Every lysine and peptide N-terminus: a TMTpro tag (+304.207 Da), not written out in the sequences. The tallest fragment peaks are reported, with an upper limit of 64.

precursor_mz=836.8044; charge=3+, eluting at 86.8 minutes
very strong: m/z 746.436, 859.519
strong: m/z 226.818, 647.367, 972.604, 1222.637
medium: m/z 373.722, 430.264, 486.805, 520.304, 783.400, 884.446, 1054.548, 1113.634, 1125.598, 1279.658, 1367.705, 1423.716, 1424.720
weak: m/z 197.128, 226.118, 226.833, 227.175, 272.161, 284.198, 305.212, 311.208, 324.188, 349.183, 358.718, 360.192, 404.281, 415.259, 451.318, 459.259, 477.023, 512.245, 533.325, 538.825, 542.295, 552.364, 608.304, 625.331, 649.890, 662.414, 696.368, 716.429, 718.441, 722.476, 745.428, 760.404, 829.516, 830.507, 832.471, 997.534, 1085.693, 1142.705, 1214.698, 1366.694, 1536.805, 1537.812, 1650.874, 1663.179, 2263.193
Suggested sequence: VENVIIIGSGPAGLTSAIYSSR
Probability: 99%
Formula: C105[13C]7H187N27[15N]2O35; Calculated monoisotopic mass: 2507.3920 Da; Matched intensity: 70%; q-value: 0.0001; Neutral mass: 2507.391 Da
Fragment assignments: {"349.18": "y3", "512.25": "y4", "625.33": "y5", "696.37": "y6", "783.40": "y7", "884.45": "y8", "997.53": "y9", "1054.55": "y10", "1125.60": "y11", "1222.64": "y12", "1279.66": "y13", "1366.69": "y14", "1423.72": "y15", "1536.81": "y16", "404.28": "b1", "533.33": "b2", "647.37": "b3", "746.44": "b4", "859.52": "b5", "972.60": "b6", "1085.69": "b7", "1142.71": "b8", "608.30": "y5-17", "718.44": "a4", "226.12": "int(GPA)", "227.18": "int(II)", "272.16": "int(GLT)", "284.20": "int(IIG)", "305.21": "intact tag", "1367.71": "y14 iso1", "1424.72": "y15 iso1", "1537.81": "y16 iso1"}

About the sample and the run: Sample source (organism): Bdellovibrio bacteriovorus HD100. Conditions of this sample: strain: HD100 and K-12 MG1655; material: cell pellet; genotype: wild type; medium: Ca/HEPES buffer. The proteins were cleaved with trypsin. The measurements were made on Orbitrap Fusion Lumos.